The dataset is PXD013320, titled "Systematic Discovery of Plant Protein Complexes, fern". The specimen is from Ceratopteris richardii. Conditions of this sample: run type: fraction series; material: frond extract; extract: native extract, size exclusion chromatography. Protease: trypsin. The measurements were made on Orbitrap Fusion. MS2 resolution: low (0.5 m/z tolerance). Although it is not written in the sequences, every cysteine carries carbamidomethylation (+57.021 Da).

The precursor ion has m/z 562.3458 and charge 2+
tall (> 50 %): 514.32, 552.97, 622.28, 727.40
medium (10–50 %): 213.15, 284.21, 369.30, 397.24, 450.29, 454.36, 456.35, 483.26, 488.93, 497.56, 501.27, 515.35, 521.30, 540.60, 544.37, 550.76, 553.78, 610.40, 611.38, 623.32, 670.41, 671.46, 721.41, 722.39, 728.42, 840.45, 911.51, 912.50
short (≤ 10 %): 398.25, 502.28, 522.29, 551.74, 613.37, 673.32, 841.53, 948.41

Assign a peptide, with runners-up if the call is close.
* LVALGGVPEIR, confident, 99%

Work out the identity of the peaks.
p-H2O^2 = 552.97 | y7 = 727.40 | y4 = 514.32 | b7 = 610.40 | y9 = 911.51 | y6 = 670.41 | y7 iso1 = 728.42 | b5 = 454.36 | b3 = 284.21 | b4 = 397.24 | y8 = 840.45 | y9^2 = 456.35 | a4 = 369.30 | y6 iso1 = 671.46 | y9 iso1 = 912.50 | b2 = 213.15 | b7 iso1 = 611.38 | y4 iso1 = 515.35 | y8 iso1 = 841.53 | y5 = 613.37

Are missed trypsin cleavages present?
None present.

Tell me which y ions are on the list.
y4, y5, y6, y7, y8 and y9.

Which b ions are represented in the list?
b2, b3, b4, b5 and b7.

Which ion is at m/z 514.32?
The identity of the m/z 514.32 peak is y4: the last 4 residues (PEIR), charge 1+.